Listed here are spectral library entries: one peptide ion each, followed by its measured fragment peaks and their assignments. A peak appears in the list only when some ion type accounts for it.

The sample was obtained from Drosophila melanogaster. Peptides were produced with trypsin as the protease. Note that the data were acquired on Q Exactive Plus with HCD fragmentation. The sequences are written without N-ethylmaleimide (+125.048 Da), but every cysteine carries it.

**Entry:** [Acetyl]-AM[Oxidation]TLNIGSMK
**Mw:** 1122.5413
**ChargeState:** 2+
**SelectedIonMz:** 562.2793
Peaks
86.097 [100] = L/I immonium
863.465 [36] = y8
261.091 [28] = b2
649.334 [24] = y6
129.103 [19] = y1-18
496.749 [16] = y9-18^2
762.418 [16] = y7
147.113 [16] = y1
344.128 [13] = b3-18
422.207 [12] = y4
84.082 [9] = K-17 immonium
362.138 [8] = b3
130.087 [8] = y1-17
87.056 [8] = N immonium
197.092 [7] = b2-64
535.291 [7] = y5
457.212 [6] = b4-18
365.186 [6] = y3
Chance of being right: 0.99

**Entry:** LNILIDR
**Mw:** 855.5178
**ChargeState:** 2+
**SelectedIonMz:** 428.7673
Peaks
86.097 [100] = L/I immonium
228.135 [49] = b2
516.315 [34] = y4
403.230 [31] = y3
629.399 [29] = y5
175.119 [17] = y1
743.442 [11] = y6
211.108 [11] = b2-17
200.139 [8] = a2
341.219 [7] = b3
290.146 [5] = y2
199.181 [3] = int. IL-28
88.040 [3] = D immonium
227.175 [2] = int. IL
324.191 [2] = b3-17
273.120 [2] = y2-17
87.056 [2] = N immonium
Chance of being right: 0.99

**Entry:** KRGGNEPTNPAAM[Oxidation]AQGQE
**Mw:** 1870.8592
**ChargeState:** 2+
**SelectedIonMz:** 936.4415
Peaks
904.439 [100] = prec-64^2
927.927 [33] = prec-17^2
918.404 [31] = y9
954.477 [27] = b9
642.332 [27] = b6
862.911 [26] = b17^2
770.370 [22] = b15^2
927.436 [14] = prec-18^2
1193.602 [12] = b12
1340.635 [9] = b13
1122.564 [9] = b11
1230.536 [8] = y12
799.382 [8] = b16^2 iso1
854.404 [8] = b17-17^2
1411.675 [7] = b14
840.427 [7] = b8
285.203 [6] = b2
706.342 [6] = b14^2
761.864 [6] = b15-17^2
461.198 [5] = y4
333.141 [5] = y3
679.268 [5] = y6
532.236 [5] = y5
276.119 [4] = y2
1166.539 [4] = y12-64
513.291 [4] = b5
798.878 [4] = b16^2
750.310 [4] = y7
615.275 [4] = y6-64
186.088 [4] = int. QG
1032.437 [3] = y10
853.899 [3] = b17-18^2
597.306 [3] = b12^2
586.265 [3] = int. PAAM[Oxidation]AQ
Chance of being right: 0.99

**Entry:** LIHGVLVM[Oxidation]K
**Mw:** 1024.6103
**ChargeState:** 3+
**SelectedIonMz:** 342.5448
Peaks
86.097 [100] = L/I immonium
72.082 [18] = V immonium
400.229 [17] = y7^2
129.103 [15] = y1-18
393.217 [14] = y3
147.113 [13] = y1
294.148 [12] = y2
456.771 [12] = y8^2
520.325 [11] = b5
251.151 [11] = int. IH
84.082 [9] = K-17 immonium
110.072 [8] = H immonium
662.391 [7] = y6
130.087 [7] = y1-17
506.302 [7] = y4
230.150 [6] = y2-64
368.230 [6] = y7-64^2
421.257 [6] = b4
329.219 [5] = y3-64
442.303 [5] = y4-64
424.772 [4] = y8-64^2
253.654 [4] = y4^2
247.112 [4] = int. VM[Oxidation]
407.238 [4] = int. IHGV
598.393 [3] = y6-64
492.330 [3] = a5
633.409 [3] = b6
199.181 [3] = a2
185.165 [3] = int. VL-28
364.235 [3] = b3
195.088 [3] = int. HG
308.173 [2] = int. IHG
213.160 [2] = int. VL
223.156 [2] = int. IH-28
Chance of being right: 0.99

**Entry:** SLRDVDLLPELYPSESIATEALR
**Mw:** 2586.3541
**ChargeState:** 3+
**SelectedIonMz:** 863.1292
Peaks
1173.612 [100] = y11
912.516 [67] = b8
587.310 [31] = y11^2
1414.758 [29] = b12
1138.611 [26] = b10
227.103 [25] = int. PE
1251.696 [23] = b11
340.187 [19] = int. LPE
1336.675 [17] = y12
660.368 [17] = y6
860.484 [12] = y8
799.432 [12] = b7
1076.561 [12] = y10
569.809 [11] = b10^2
668.841 [11] = y12^2
589.331 [7] = y5
686.347 [7] = b6
838.432 [6] = y15^2
503.250 [6] = int. PELY
773.452 [6] = y7
626.352 [6] = b11^2
989.529 [6] = y9
1386.766 [5] = a12
199.108 [4] = int. PE-28
296.124 [4] = int. PSE-18
1675.856 [4] = y15
884.525 [3] = a8
201.123 [3] = b2
1155.608 [3] = y11-18
1449.760 [3] = y13
185.092 [3] = int. PS
359.240 [3] = y3
314.135 [3] = int. PSE
578.303 [3] = y11-18^2
401.167 [3] = int. PSES
456.761 [3] = b8^2
781.414 [3] = b7-18
488.285 [2] = y4
505.289 [2] = b9^2
1156.592 [2] = y11-17
227.175 [2] = int. LL
Chance of being right: 0.99

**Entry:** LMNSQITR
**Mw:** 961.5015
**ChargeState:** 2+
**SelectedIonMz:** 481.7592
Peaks
86.097 [100] = L/I immonium
718.385 [89] = y6
217.137 [79] = a2
245.132 [22] = b2
849.425 [19] = y7
604.342 [19] = y5
175.119 [9] = y1
517.311 [8] = y4
389.252 [8] = y3
701.357 [7] = y6-17
276.167 [7] = y2
104.053 [7] = M immonium
87.056 [6] = N immonium
832.401 [4] = y7-17
700.374 [4] = y6-18
246.091 [3] = int. MN
202.082 [3] = int. NS
416.211 [3] = y7-18^2
101.071 [2] = Q immonium
359.175 [2] = b3
350.691 [2] = y6-18^2
84.045 [2] = Q-17 immonium
Chance of being right: 0.99